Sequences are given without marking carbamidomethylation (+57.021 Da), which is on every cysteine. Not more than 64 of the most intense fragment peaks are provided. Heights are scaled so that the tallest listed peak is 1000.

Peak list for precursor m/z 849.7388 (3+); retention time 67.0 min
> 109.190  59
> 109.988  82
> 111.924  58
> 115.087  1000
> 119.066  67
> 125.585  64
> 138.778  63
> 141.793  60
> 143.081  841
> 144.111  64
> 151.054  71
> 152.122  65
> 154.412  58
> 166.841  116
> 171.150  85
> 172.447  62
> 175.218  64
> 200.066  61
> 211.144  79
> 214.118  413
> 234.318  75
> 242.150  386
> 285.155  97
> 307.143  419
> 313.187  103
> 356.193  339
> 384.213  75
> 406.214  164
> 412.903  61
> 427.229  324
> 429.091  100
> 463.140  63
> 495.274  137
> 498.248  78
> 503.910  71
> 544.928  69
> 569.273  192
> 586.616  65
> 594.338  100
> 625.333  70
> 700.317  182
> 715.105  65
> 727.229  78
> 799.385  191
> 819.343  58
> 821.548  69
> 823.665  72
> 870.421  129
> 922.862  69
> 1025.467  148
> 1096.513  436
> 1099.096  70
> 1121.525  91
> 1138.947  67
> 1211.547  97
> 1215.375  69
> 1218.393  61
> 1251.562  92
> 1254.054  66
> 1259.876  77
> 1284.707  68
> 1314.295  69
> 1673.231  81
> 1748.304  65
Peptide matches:
1) (+43.01)-VVNAPIFHVNSDDPEAVMYVCK: 0.99
Modifications: carbamylation on the N-terminus; Share of listed intensity explained: 63%; Backbone bonds with an ion: 12 of 21; Taxon: Homo sapiens; Observed mass: 2546.195 Da; Stretches of unproven order: P5-D12, P14-E15, C21-K22
Annotation:
115.087	a1
143.081	b1
211.144	int. PI
214.118	int. VN
242.150	b2
285.155	int. VNA
307.143	y2
356.193	b3
406.214	y3
427.229	b4
495.274	int. PIFH
498.248	int. FHVN
569.273	y4
594.338	int. PIFHV
700.317	y5
799.385	y6
870.421	y7
1096.513	y9
1211.547	y10

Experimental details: The material is from Homo sapiens. The protein sample was treated with trypsin for digestion. Spectra were acquired by HCD fragmentation.